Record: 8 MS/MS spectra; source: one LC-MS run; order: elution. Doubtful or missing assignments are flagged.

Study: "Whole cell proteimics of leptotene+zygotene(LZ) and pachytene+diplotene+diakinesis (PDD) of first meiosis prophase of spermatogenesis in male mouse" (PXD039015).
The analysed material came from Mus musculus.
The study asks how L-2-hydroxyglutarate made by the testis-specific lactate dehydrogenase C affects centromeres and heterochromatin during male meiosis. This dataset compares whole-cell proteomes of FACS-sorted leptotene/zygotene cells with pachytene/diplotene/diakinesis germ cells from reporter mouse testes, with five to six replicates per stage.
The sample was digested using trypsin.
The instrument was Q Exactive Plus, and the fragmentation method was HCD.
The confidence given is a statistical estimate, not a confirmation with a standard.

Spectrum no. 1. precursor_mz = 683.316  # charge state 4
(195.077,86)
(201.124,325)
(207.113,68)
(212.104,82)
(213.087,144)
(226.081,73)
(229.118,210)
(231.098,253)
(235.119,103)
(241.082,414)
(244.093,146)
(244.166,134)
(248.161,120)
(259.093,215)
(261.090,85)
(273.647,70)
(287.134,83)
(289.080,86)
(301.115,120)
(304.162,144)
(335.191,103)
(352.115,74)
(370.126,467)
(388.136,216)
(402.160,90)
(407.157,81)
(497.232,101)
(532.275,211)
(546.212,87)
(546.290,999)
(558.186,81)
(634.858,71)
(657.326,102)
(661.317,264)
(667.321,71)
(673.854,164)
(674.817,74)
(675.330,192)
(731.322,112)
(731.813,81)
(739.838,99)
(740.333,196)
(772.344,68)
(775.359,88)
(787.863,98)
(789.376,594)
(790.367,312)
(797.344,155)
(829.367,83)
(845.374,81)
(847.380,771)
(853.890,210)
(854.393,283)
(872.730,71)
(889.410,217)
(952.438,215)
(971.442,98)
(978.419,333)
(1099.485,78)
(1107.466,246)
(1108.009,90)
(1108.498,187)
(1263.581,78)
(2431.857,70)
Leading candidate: LDGQTPHDERQDSINAYNEPNSTK isolated at M+1 [high]
Monoisotopic mass: 2728.2325 Da | Protein: SWI/SNF-related matrix-associated actin-dependent regulator of chromatin subfamily A member 5 (Smarca5, Q91ZW3) | Residues: 528-551 | Protein's organism: Mus musculus | Neutral mass: 2729.235 Da (M+1 peak)
Peak labels:
a(2)	201.124
b(2)	229.118
y(2)	248.161
y(5)++	273.647
GQT internal	287.134
DGQ internal	301.115
y(3)	335.191
DGQT internal	402.160
YNE internal	407.157
b(5)-H2O	497.232
y(5)	546.290
y(6)-H2O	657.326
y(6)	675.330
b(13)-H2O++	731.322
b(13)-NH3++	731.813
b(13)++	740.333
y(7)-NH3	772.344
b(14)-H2O++	787.863
y(7)	789.376
b(15)-NH3++	845.374
b(15)++	853.890
b(15)++ isotope	854.393
y(23)+++	872.730
b(16)++	889.410
y(8)	952.438
y(19)-NH3++	1099.485
y(19)++	1108.009

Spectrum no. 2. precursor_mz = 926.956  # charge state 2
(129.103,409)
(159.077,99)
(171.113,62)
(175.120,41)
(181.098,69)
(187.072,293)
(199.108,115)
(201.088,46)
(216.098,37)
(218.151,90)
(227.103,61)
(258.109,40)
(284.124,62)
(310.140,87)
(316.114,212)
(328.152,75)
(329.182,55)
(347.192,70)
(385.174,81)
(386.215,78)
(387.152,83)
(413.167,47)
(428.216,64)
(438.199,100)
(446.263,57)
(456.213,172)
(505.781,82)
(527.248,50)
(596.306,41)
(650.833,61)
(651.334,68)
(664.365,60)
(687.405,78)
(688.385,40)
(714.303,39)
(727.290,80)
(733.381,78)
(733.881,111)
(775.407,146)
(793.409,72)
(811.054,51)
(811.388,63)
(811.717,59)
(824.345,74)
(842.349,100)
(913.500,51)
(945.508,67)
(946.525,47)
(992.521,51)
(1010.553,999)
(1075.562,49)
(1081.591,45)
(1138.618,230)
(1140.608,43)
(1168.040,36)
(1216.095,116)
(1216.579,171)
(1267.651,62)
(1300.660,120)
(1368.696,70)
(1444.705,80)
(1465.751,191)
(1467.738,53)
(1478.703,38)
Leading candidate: GEEAPTEGAPPEGALVEAK isolated at M+1 [very high]
Monoisotopic mass: 1850.8898 Da | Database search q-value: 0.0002 | Protein: Transcription initiation factor TFIID subunit 7-like (Taf7l, Q9D3R9) | Residues: 4-22 | Protein's organism: Mus musculus | Neutral mass: 1851.897 Da (M+1 peak)
Peak labels:
y(1)-H2O	129.103
a(2)	159.077
PT-CO internal	171.113
PT-H2O internal	181.098
b(2)	187.072
PT internal	199.108
EA internal	201.088
y(2)	218.151
PE internal	227.103
EGA internal	258.109
PEG internal	284.124
PTE-H2O internal	310.140
b(3)	316.114
PTE internal	328.152
y(3)-H2O	329.182
y(3)	347.192
PTEG internal	385.174
b(4)	387.152
y(4)	446.263
PTEGA internal	456.213
y(10)++	505.781
y(7)	687.405
b(7)	714.303
y(15)++	733.381
y(15)++ isotope	733.881
b(9)-H2O	824.345
b(9)	842.349
y(9)	913.500
y(10)	1010.553
y(11)	1081.591
y(12)	1138.618
y(13)	1267.651
y(14)	1368.696
y(15)	1465.751

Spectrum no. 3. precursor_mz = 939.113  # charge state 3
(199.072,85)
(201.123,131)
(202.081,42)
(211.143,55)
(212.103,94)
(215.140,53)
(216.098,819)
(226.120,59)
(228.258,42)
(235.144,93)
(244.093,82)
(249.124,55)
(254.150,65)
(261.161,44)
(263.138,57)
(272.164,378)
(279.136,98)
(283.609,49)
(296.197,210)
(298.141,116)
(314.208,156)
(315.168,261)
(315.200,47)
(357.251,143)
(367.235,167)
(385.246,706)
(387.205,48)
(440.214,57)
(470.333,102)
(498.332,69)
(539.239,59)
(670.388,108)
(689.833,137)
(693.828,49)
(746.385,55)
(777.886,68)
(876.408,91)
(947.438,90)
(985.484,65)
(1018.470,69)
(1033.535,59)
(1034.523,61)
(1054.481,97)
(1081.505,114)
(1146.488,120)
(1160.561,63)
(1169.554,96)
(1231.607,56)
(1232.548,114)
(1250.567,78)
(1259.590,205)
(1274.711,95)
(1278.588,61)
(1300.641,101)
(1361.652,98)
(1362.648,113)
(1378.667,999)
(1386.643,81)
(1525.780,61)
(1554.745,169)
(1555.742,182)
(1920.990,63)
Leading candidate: ATREDEEMLALPAPAEAAAESENLER isolated at M+2 [low]
Neutral mass: 2814.317 Da (M+2 peak)
Peak labels:
y(13)++	693.828
y(15)++	777.886
y(7)	876.408
y(8)	947.438
y(9)	1018.470
b(10)	1146.488
y(22)-H2O++	1169.554
b(11)	1259.590
y(25)-H2O++	1362.648
y(13)	1386.643
y(15)	1554.745
y(15) isotope	1555.742

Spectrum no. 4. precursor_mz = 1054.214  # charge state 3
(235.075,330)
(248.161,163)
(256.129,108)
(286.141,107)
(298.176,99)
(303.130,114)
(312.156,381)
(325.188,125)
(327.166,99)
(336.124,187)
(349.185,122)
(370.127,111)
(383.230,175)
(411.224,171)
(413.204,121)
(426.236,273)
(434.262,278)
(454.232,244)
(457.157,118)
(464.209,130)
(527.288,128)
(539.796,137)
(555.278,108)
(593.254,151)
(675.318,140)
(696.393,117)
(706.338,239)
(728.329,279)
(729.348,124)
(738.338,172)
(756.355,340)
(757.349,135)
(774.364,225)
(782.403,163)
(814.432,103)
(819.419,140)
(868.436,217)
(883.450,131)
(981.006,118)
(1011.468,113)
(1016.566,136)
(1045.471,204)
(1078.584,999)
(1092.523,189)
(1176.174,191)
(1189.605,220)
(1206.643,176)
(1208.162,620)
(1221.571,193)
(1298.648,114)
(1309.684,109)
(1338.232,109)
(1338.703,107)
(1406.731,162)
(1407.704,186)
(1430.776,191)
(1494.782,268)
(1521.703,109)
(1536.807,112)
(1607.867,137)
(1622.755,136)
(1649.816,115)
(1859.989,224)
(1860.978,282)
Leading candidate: SNTPTSSVPSAAVTPLNESLQPLGDYVSVTK isolated at M+1 [high]
Monoisotopic mass: 3158.5983 Da | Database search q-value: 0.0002 | Protein: C-Jun-amino-terminal kinase-interacting protein 3 (Mapk8ip3, Q9ESN9) | Residues: 274-304 | Protein's organism: Mus musculus | Neutral mass: 3159.620 Da (M+1 peak)
Peak labels:
y(2)	248.161
PSA internal	256.129
PTS internal	286.141
VTP internal	298.176
b(3)	303.130
PLN internal	325.188
PSAA internal	327.166
TPLN internal	426.236
y(4)	434.262
PLNE internal	454.232
y(10)++	539.796
y(6)	696.393
b(8)-H2O	756.355
b(8)-NH3	757.349
b(8)	774.364
y(8)	868.436
y(18)++	981.006
b(11)-H2O	1011.468
y(10)	1078.584
y(11)-NH3	1189.605
y(11)	1206.643
y(13)	1406.731
y(30)++	1536.807
y(15)	1649.816
y(17)	1859.989
y(17) isotope	1860.978

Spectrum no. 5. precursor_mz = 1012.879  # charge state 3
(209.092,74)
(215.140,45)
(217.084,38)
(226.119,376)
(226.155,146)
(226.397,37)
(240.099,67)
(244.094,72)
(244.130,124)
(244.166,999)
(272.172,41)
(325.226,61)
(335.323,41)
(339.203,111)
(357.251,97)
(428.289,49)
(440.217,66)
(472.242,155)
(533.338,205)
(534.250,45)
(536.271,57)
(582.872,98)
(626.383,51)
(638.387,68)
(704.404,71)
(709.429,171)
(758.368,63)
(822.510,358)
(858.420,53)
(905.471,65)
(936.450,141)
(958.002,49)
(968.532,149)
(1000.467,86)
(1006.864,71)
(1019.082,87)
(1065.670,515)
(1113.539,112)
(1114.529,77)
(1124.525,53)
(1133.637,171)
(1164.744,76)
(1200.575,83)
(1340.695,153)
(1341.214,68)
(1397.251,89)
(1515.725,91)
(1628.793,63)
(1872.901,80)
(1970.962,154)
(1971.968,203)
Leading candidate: DKLDGNELDLSLSDLN(+0.98)EVPVKELAALPK [low] or DKLDGNELDLSLSDLNEVPVKELAALPK isolated at M+1 [very low]
A deamidated peptide is hard to tell from a heavier isotope of the unmodified one.
Protein: Leucine-rich repeat-containing protein 59 (Lrrc59, Q922Q8) | Residues: 13-40 | Protein's organism: Mus musculus | Neutral mass: 3035.615 Da
Peak labels for the leading candidate:
b(2)-H2O	226.119
y(2)-H2O	226.155
NE internal	244.094
b(2)	244.130
y(2)	244.166
PVK internal	325.226
b(3)-H2O	339.203
y(3)	357.251
y(4)	428.289
b(4)	472.242
y(10)++	533.338
y(11)++	582.872
y(12)-H2O++	638.387
b(14)++	758.368
b(9)	1000.467
prec-H2O+++	1006.864
y(19)++	1019.082
y(10)	1065.670
b(10)	1113.539
y(11)	1164.744
b(11)	1200.575
b(25)++	1340.695
b(26)++	1397.251
b(14)	1515.725
b(15)	1628.793
b(17)	1872.901
b(18)	1971.968

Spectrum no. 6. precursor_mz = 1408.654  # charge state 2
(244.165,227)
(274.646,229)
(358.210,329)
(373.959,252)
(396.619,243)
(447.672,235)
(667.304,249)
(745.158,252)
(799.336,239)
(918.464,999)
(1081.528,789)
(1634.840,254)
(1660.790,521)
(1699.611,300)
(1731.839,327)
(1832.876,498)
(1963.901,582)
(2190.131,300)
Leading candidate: SLSTFMNAMTASDYTIYPFSTQNPK isolated at M+1 [high] or SLSTFMN(+0.98)AMTASDYTIYPFSTQNPK [very low]
A deamidated peptide is hard to tell from a heavier isotope of the unmodified one.
Monoisotopic mass: 2814.2881 Da | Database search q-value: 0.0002 | Protein: Presequence protease, mitochondrial (Pitrm1, Q8K411) | Residues: 130-154 | Protein's organism: Mus musculus | Neutral mass: 2815.293 Da (M+1 peak)
Peak labels for the leading candidate:
y(2)	244.165
y(3)	358.210
b(6)	667.304
y(8)	918.464
y(9)	1081.528
y(14)	1660.790
y(15)	1731.839
y(16)	1832.876
y(17)	1963.901

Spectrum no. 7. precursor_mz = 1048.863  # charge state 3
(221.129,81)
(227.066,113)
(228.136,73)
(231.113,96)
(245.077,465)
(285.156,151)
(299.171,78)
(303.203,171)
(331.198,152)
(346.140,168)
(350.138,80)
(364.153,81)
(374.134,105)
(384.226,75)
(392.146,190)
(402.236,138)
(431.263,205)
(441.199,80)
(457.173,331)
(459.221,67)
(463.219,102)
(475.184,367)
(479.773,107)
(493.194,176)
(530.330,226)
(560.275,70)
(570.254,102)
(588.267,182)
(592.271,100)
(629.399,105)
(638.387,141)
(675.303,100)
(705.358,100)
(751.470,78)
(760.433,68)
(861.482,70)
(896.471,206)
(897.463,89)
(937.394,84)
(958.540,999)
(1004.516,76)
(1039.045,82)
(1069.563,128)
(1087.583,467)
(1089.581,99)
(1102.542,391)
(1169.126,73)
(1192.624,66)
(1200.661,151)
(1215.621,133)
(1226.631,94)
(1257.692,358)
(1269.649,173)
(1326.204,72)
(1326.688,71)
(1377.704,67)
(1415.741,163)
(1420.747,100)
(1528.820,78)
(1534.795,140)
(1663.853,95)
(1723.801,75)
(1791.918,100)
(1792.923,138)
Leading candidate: EDFTLSDFINAVKENYGIEPTMVVQGVK isolated at M+1 [high] or EDFTLSDFIN(+0.98)AVKENYGIEPTMVVQGVK [very low]
A deamidated peptide is hard to tell from a heavier isotope of the unmodified one.
Monoisotopic mass: 3142.5533 Da | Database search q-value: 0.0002 | Protein: Ubiquitin-like modifier-activating enzyme 6 (Uba6, Q8C7R4) | Residues: 964-991 | Protein's organism: Mus musculus | Neutral mass: 3143.567 Da (M+1 peak)
Peak labels for the leading candidate:
b(2)-H2O	227.066
IN internal	228.136
b(2)	245.077
NAV internal	285.156
INA internal	299.171
y(3)	303.203
a(3)	364.153
b(3)-H2O	374.134
VVQG internal	384.226
b(3)	392.146
y(4)	431.263
LSDF internal	463.219
b(4)-H2O	475.184
y(9)++	479.773
b(4)	493.194
y(5)	530.330
b(5)-H2O	588.267
y(6)	629.399
b(6)-H2O	675.303
y(7)	760.433
y(8)	861.482
y(16)++	896.471
b(8)-H2O	937.394
y(9)	958.540
y(10)-H2O	1069.563
y(10)	1087.583
y(11)	1200.661
y(12)	1257.692
y(23)++	1269.649
y(24)++	1326.204
y(13)	1420.747
y(14)	1534.795
y(15)	1663.853
b(15)	1723.801
y(16)	1791.918
y(16) isotope	1792.923

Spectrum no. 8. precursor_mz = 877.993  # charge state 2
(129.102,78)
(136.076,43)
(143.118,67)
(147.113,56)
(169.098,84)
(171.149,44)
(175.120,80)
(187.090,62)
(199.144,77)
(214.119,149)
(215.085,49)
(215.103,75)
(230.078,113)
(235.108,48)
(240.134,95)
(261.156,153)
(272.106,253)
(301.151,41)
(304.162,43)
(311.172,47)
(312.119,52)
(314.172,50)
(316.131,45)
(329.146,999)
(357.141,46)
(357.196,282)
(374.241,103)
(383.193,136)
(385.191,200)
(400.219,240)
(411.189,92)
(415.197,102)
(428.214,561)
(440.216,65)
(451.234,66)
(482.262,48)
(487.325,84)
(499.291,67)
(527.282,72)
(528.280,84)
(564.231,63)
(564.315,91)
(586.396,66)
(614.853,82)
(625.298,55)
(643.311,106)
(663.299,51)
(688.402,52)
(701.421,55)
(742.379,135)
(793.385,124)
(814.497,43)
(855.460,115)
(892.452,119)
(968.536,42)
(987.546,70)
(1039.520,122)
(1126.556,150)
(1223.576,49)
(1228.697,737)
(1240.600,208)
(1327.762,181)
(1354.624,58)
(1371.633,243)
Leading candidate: VNDVVPW(+31.99)VLDVILNK [high]
Monoisotopic mass: 1753.9614 Da | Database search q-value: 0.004 | Protein: Proteasome adapter and scaffold protein ECM29 (Ecpas, Q6PDI5) | Residues: 930-944 | Protein's organism: Mus musculus | Neutral mass: 1753.971 Da
Peak labels:
y(1)-H2O	129.102
y(1)	147.113
VV-CO internal	171.149
VV internal	199.144
b(2)	214.119
DV internal	215.103
ND internal	230.078
y(2)	261.156
a(3)	301.151
b(3)-NH3	312.119
DVV internal	314.172
PW(+31.99) internal	316.131
b(3)	329.146
y(3)	374.241
a(4)	400.219
b(4)-NH3	411.189
VPW(+31.99) internal	415.197
b(4)	428.214
y(4)	487.325
a(5)	499.291
b(5)	527.282
PW(+31.99)VL internal	528.280
y(5)	586.396
y(10)++	614.853
PW(+31.99)VLD internal	643.311
y(6)	701.421
PW(+31.99)VLDV internal	742.379
y(7)	814.497
y(10)	1228.697
y(11)	1327.762